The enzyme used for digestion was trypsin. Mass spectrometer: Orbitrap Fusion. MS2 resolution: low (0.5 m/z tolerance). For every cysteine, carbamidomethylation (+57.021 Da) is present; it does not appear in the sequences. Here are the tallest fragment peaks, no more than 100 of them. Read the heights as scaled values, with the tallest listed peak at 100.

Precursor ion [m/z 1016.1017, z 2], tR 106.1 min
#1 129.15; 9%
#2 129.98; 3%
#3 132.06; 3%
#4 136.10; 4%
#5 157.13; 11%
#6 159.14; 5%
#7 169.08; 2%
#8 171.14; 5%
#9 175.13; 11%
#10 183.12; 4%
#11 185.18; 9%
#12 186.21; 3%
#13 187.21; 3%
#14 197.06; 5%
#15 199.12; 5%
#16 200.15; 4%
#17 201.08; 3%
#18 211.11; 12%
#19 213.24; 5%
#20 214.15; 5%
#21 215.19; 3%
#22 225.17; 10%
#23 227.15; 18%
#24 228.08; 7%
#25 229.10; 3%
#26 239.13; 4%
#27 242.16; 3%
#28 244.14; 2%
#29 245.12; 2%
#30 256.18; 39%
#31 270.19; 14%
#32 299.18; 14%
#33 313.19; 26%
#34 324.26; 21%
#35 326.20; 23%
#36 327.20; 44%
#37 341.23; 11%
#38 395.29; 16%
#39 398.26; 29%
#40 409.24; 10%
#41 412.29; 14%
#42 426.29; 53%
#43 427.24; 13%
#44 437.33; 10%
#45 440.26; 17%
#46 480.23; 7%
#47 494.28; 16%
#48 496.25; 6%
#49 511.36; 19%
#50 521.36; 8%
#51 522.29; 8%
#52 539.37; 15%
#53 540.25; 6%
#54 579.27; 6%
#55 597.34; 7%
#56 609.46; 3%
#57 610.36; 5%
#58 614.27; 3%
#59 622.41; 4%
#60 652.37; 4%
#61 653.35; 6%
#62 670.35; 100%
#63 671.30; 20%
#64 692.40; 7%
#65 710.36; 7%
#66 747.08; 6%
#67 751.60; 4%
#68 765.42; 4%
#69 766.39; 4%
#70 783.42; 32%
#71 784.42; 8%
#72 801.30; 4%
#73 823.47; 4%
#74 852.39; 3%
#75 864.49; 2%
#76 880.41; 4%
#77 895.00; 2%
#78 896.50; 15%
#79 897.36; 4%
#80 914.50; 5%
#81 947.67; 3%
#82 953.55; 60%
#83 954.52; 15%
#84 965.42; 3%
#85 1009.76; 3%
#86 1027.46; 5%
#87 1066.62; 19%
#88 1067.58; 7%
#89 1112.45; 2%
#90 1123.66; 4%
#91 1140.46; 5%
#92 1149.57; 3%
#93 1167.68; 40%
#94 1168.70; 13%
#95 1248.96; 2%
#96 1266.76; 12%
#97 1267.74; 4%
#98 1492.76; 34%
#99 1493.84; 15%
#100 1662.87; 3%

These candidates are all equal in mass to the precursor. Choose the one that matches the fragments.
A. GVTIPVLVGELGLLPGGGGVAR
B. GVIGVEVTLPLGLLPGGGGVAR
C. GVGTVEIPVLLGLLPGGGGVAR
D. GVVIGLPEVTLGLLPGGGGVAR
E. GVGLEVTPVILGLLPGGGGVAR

Candidate D. The matched b and y ions number 9 for A, 12 for B, 11 for C, 19 for D and 12 for E.

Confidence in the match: 99%
What each peak is:
| m/z | ion |
|---|---|
| 129.15 | a2 |
| 157.13 | b2 |
| 175.13 | y1 |
| 256.18 | b3 |
| 327.20 | y3-H2O |
| 341.23 | a4 |
| 398.26 | a5 |
| 409.24 | b5-NH3 |
| 426.29 | b5 |
| 427.24 | b5 iso1 |
| 511.36 | a6 |
| 521.36 | b6-H2O |
| 539.37 | b6 |
| 540.25 | b6 iso1 |
| 652.37 | y8-H2O |
| 653.35 | y8-NH3 |
| 670.35 | y8 |
| 671.30 | y8 iso1 |
| 747.08 | y16++ |
| 783.42 | y9 |
| 784.42 | y9 iso1 |
| 864.49 | b9 |
| 896.50 | y10 |
| 897.36 | y10 iso1 |
| 947.67 | b10-H2O |
| 953.55 | y11 |
| 954.52 | y11 iso1 |
| 965.42 | b10 |
| 1066.62 | y12 |
| 1067.58 | y12 iso1 |
| 1149.57 | y13-H2O |
| 1167.68 | y13 |
| 1168.70 | y13 iso1 |
| 1266.76 | y14 |
| 1267.74 | y14 iso1 |
| 1492.76 | y16 |
| 1493.84 | y16 iso1 |
| 1662.87 | y18 |